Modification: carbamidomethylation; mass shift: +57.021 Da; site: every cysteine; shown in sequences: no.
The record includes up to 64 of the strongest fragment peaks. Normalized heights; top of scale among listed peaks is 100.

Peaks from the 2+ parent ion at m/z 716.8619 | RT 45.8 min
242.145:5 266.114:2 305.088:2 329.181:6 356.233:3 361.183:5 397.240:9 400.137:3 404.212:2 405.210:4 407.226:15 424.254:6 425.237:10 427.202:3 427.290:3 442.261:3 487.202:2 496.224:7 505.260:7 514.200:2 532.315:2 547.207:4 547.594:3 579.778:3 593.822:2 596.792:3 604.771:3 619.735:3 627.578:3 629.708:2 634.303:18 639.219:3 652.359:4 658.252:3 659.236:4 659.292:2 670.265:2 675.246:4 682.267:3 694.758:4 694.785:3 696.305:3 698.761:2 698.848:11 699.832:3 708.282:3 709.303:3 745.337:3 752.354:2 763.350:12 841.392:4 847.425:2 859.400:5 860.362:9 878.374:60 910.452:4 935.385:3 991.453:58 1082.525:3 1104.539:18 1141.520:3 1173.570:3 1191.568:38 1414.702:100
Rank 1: QISLIDEETAEGK 99%
Mods: none
Precursor error: -0.0 ppm
Bonds covered: 8 of 12
Marked peaks: b3 at 329.18 | y4 at 404.21 | b4-18 at 424.25 | b4-17 at 425.24 | ISLI internal at 427.29 | b4 at 442.26 | IDEE internal at 487.20 | y5 at 505.26 | y6 at 634.30 | b6-18 at 652.36 | y7-18 at 745.34 | y7 at 763.35 | y8-18 at 860.36 | y8 at 878.37 | b8-18 at 910.45 | y9 at 991.45 | b10-18 at 1082.53 | y10 at 1104.54 | y11-18 at 1173.57 | y11 at 1191.57

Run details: The proteins underwent trypsin digestion. Source instrument: timsTOF Pro.